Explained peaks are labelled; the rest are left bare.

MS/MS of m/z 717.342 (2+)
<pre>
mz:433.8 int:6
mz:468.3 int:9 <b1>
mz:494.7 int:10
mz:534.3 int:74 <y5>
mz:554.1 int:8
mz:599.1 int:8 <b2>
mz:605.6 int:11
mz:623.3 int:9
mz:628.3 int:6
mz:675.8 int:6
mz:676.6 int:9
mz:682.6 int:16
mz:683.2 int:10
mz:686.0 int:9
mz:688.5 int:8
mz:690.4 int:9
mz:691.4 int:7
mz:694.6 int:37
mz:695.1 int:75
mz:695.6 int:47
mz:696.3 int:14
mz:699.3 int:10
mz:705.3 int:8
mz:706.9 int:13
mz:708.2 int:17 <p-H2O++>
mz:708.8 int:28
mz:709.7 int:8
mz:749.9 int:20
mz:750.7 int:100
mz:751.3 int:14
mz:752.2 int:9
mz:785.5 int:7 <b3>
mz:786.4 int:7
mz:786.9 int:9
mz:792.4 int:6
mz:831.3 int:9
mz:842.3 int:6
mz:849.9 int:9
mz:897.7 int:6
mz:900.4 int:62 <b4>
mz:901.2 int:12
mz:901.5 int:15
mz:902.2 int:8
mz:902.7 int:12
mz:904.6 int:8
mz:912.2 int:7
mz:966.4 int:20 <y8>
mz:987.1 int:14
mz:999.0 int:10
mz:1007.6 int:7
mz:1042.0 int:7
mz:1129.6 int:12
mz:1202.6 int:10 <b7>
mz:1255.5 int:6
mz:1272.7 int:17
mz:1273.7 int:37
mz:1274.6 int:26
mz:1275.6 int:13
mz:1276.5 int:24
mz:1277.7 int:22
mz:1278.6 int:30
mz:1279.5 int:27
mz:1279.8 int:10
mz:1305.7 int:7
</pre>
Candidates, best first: {"[+304.2071]-YMWDSQSGR": 0.98}
PTMs: a TMTpro tag on the N-terminus
Elemental formula: C56[13C]7H93N15[15N]2O19S
Calculated monoisotopic mass: 1432.6730 Da
Intensity explained: 19%
Bonds covered: 5 of 8
Stretches of unproven order: S5-S7, G8-R9

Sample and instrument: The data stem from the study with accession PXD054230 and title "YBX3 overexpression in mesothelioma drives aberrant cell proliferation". The origin of the sample is Homo sapiens. Conditions of this sample: material: cultured cells; mixed conditions: mesothelioma patient-derived cell lines 7T, 8T, 13T and healthy primary control cells. Digestion: trypsin. Fragment spectra were generated by CID and measured on Orbitrap Fusion Lumos. Fragment m/z values are accurate only to about 0.5.